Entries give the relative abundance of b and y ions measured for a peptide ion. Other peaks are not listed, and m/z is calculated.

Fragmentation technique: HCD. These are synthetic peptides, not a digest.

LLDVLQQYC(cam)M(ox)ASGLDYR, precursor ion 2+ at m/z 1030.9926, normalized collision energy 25
175.119 <15> (y1)
227.175 <17> (b2)
338.182 <81> (y2)
342.202 <78> (b3)
441.271 <90> (b4)
453.209 <52> (y3)
544.729 <1> (y9^2)
554.355 <43> (b5)
566.293 <13> (y4)
623.315 <52> (y5)
682.413 <29> (b6)
690.290 <4> (y11^2)
710.347 <56> (y6)
754.319 <18> (y12^2)
781.384 <34> (y7)
810.472 <29> (b7)
810.861 <22> (y13^2)
860.395 <12> (y14^2)
917.909 <8> (y15^2)
928.419 <28> (y8)
973.535 <19> (b8)
1088.450 <76> (y9)
1133.566 <7> (b9)
1251.513 <100> (y10)
1280.601 <5> (b10)
1351.638 <12> (b11)
1379.572 <83> (y11)
1438.671 <6> (b12)
1495.692 <1> (b13)
1507.630 <83> (y12)
1608.776 <6> (b14)
1620.714 <41> (y13)
1719.783 <3> (y14)
1723.803 <5> (b15)
1834.810 <6> (y15)

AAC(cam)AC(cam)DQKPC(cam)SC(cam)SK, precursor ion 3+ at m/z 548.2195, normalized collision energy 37
143.081 <22> (b2)
147.113 <10> (y1)
234.145 <12> (y2)
303.112 <13> (b3)
394.175 <7> (y3)
481.208 <13> (y4)
497.726 <5> (y8^2)
635.255 <27> (y10^2)
641.238 <6> (y5)
670.773 <23> (y11^2)
738.291 <100> (y6)
866.386 <16> (y7)
994.444 <7> (y8)
1109.471 <10> (y9)

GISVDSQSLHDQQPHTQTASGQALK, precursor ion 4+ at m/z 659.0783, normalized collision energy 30
147.113 <10> (y1)
171.113 <27> (b2)
258.145 <11> (b3)
260.197 <6> (y2)
302.177 <1> (y6^2)
331.234 <3> (y3)
456.241 <1> (y13^3)
516.314 <1> (y5)
571.302 <3> (y11^2)
582.955 <3> (y16^3)
603.346 <3> (y6)
619.828 <13> (y12^2)
649.661 <4> (y18^3)
674.383 <3> (y7)
683.857 <1> (y13^2)
692.347 <3> (y19^3)
721.358 <23> (y20^3)
747.887 <4> (y14^2)
759.700 <63> (y21^3)
775.431 <6> (y8)
792.723 <21> (y22^3)
805.400 <11> (y15^2)
821.733 <100> (y23^3)
865.908 <2> (b16^2)
873.930 <21> (y16^2)
903.489 <5> (y9)
930.472 <4> (y17^2)
973.988 <12> (y18^2)
1004.537 <8> (y10)
1081.533 <2> (y20^2)
1139.046 <3> (y21^2)
1139.533 <5> (b11)
1238.649 <4> (y12)